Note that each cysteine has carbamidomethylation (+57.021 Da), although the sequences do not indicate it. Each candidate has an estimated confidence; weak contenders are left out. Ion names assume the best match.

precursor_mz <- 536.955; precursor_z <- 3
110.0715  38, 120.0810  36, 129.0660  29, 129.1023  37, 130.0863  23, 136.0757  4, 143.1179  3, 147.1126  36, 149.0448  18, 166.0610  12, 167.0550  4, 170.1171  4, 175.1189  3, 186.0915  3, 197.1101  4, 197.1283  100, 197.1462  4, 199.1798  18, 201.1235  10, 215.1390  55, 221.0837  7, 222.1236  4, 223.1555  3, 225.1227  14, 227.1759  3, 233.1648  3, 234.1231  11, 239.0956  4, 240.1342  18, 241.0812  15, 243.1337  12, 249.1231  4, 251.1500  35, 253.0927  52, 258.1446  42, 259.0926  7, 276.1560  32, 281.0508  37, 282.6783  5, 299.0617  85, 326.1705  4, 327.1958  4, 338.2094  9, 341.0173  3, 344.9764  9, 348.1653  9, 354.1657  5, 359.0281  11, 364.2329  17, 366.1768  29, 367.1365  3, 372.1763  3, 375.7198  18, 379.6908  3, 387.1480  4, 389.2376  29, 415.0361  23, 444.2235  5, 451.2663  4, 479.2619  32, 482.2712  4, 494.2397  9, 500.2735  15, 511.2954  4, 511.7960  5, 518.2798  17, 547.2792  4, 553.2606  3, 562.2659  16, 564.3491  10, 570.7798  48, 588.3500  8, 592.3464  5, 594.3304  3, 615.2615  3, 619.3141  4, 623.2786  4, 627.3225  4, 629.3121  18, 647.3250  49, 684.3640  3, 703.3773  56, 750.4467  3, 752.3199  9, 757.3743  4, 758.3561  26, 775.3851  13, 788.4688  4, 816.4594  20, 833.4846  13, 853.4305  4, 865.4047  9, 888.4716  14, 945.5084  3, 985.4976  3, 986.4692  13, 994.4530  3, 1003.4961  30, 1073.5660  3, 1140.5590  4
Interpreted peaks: {"imm(H)": 110.07, "y1-H2O": 129.10, "y1-NH3": 130.09, "y1": 147.11, "IL-CO internal": 199.18, "a2": 215.14, "IH-CO internal": 223.16, "b2-H2O": 225.12, "IL internal": 227.18, "EE-H2O internal": 241.08, "b2": 243.13, "IH internal": 251.15, "HD internal": 253.09, "y2-H2O": 258.14, "EE internal": 259.09, "y2": 276.16, "b3-H2O": 338.21, "EEI-H2O internal": 354.17, "LIH internal": 364.23, "IHD internal": 366.18, "EEI internal": 372.18, "QEE internal": 387.15, "y3": 389.24, "LIHD internal": 479.26, "HDLQ internal": 494.24, "y4-H2O": 500.27, "y4": 518.28, "y9-NH3^2": 562.27, "y9^2": 570.78, "b5-H2O": 588.35, "y10^2": 627.32, "y5-H2O": 629.31, "y5": 647.33, "b6-H2O": 703.38, "y6-H2O": 757.37, "y6-NH3": 758.36, "y6": 775.39, "b7-H2O": 816.46, "y7": 888.47, "b8-NH3": 945.51, "y8-NH3": 986.47, "y8": 1003.50, "b9-H2O": 1073.57, "y9": 1140.56}
Leading candidate: EILIHDLQEEIEK
Probability: 99%
Alternatives: none in contention
Formula: C71H117N17O25
Calculated mass: 1607.8407 Da
Intensity explained: 60%
Source protein: Mast cell carboxypeptidase A (CPA3, P15088)
Measured neutral mass: 1607.843 Da
Order not shown by the fragments: E1-I2

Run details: Sample: Homo sapiens. Fragmentation | HCD.